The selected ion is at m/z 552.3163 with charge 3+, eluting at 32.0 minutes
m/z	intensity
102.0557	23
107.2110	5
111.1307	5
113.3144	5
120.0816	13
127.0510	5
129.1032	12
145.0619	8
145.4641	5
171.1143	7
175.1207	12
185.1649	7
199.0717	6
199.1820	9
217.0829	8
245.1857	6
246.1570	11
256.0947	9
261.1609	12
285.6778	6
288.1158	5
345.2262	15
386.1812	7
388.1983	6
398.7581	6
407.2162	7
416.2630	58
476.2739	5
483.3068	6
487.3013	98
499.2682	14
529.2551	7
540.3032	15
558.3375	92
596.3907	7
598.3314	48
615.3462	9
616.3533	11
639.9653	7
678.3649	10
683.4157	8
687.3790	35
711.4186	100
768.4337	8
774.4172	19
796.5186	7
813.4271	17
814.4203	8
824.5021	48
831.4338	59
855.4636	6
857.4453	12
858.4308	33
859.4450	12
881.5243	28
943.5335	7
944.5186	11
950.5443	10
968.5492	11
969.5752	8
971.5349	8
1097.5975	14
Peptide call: DNRLVLLGSEAAAVAR
Assignment confidence: very high, 99%
PTMs: none | Formula: C70H123N23O23 | Mass error: +6.6 ppm | Share of listed intensity explained: 74% | Cleavages seen: 13 of 15 | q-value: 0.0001
Peak labels: 102.06 [imm(E)] | 127.05 [internal-GS-H2O] | 145.06 [internal-GS] | 171.11 [internal-LG] | 175.12 [y1] | 199.07 [internal-SE-H2O] | 217.08 [internal-SE] | 246.16 [y2] | 345.23 [y3] | 386.18 [b3] | 407.22 [y9-H2O(2+)] | 416.26 [y4] | 476.27 [b9-NH3(2+)] | 483.31 [internal-NRLV] | 487.30 [y5] | 499.27 [b4] | 540.30 [b10-H2O(2+)] | 558.34 [y6] | 598.33 [b5] | 687.38 [y7] | 711.42 [b6] | 774.42 [y8] | 813.43 [y9-H2O] | 824.50 [b7] | 831.43 [y9] | 881.52 [b8] | 944.52 [y10] | 950.54 [b9-H2O] | 968.55 [b9] | 1097.60 [b10]

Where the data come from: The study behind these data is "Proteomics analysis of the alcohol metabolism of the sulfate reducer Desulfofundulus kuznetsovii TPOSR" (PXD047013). The sample comes from Desulfofundulus sp. TPOSR. Experimental condition: strain: TPOSR (DSM 110707); genome: GCF_011393055.1; material: cells; treatment: lactate (20 mM) as electron donor; time: mid-exponential phase. The peptides result from digestion with trypsin. For these measurements the instrument was Orbitrap Exploris 480 and fragmentation was done by HCD.